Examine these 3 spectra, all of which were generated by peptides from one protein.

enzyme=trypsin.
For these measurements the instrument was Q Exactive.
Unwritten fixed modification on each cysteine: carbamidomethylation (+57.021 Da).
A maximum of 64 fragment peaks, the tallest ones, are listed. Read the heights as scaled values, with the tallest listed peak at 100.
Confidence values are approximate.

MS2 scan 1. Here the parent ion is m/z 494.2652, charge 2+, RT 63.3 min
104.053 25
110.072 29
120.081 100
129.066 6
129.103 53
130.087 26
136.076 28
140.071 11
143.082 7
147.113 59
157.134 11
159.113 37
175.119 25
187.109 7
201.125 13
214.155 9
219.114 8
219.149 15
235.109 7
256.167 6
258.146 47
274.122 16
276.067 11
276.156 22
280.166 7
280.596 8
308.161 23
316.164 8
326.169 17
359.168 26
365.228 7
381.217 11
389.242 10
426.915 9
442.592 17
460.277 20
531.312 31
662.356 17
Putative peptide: [Gln->pyro-Glu]-QTIMAALEK
Reliability: confident
Other possibilities: none
Peak assignments: y(1) (147.113); y(2) (276.156); y(3) (389.242); y(4) (460.277); y(5) (531.312); y(6) (662.356); b(3) (326.169); y(1)-H2O (129.103); y(1)-NH3 (130.087); y(2)-H2O (258.146); b(3)-H2O (308.161); int AAL (256.167); int MAA (274.122); imm. M (104.053)

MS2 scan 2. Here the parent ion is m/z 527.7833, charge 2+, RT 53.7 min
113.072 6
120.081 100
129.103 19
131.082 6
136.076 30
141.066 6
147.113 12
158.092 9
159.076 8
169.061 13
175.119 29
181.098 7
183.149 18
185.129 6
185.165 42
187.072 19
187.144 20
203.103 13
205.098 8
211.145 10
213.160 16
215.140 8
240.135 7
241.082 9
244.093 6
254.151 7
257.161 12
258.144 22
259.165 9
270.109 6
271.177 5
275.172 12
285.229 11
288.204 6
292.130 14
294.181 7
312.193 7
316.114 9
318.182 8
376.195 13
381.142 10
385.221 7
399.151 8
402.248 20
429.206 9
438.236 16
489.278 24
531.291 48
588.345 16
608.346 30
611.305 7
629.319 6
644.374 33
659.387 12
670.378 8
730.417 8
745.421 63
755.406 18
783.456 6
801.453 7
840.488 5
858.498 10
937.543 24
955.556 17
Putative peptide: EGLFGLYQK
Reliability: confident
Other possibilities: none
Peak assignments: y(1) (147.113); y(2) (275.172); y(3) (438.236); y(5) (608.346); y(6) (755.406); b(2) (187.072); y(1)-H2O (129.103); y(2)-H2O (257.161); y(2)-NH3 (258.144); b(2)-H2O (169.061); a(2) (159.076); int GLF (318.182); imm. F (120.081); imm. Y (136.076)
Apparently also in the isolation window: LVEEGTPLTIENLR, 3+, precursor 528.63. Ions: y(1) (175.119); b(2) (213.160); y(2) (288.204); y(3) (402.248); y(4) (531.291); b(6) (629.319); y(5) (644.374); y(6) (745.421); y(8) (955.556)

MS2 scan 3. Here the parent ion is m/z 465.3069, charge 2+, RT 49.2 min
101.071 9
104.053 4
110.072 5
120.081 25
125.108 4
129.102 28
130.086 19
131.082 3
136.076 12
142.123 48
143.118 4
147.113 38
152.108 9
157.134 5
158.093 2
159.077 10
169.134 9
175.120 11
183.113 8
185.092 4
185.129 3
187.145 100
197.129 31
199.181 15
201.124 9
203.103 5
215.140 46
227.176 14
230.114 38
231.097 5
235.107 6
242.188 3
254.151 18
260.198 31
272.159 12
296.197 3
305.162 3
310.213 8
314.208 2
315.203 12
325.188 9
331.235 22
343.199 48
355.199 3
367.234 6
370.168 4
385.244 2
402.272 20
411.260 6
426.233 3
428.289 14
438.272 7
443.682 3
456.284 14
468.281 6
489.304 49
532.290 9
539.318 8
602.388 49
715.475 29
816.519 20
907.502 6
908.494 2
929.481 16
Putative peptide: ITILSAALK
Reliability: confident
Other possibilities: none
Peak assignments: y(1) (147.113); y(2) (260.198); y(3) (331.235); y(4) (402.272); y(5) (489.304); y(6) (602.388); y(7) (715.475); y(8) (816.519); b(2) (215.140); y(1)-H2O (129.102); y(1)-NH3 (130.086); y(2)-H2O (242.188); y(3)-NH3 (314.208); y(4)-NH3 (385.244); b(2)-H2O (197.129); b(3)-H2O (310.213); a(2) (187.145); int SA-CO (131.082); int AL-CO (157.134); int SA (159.077); int LS-H2O (183.113); int AL (185.129); int IL-CO (199.181); int LS (201.124); int IL (227.176); int SAA (230.114); int LSA-H2O (254.151); int LSA (272.159); int LSAA (343.199)

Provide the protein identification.
HEAT repeat domain-containing protein (HMPREF9195_00058, A0AA87NU62, Treponema medium).

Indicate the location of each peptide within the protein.
EGLFGLYQK (113-121), QTIMAALEK (219-227), ITILSAALK (379-387).

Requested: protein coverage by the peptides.
They account for 27 of the protein's 485 residues (6%).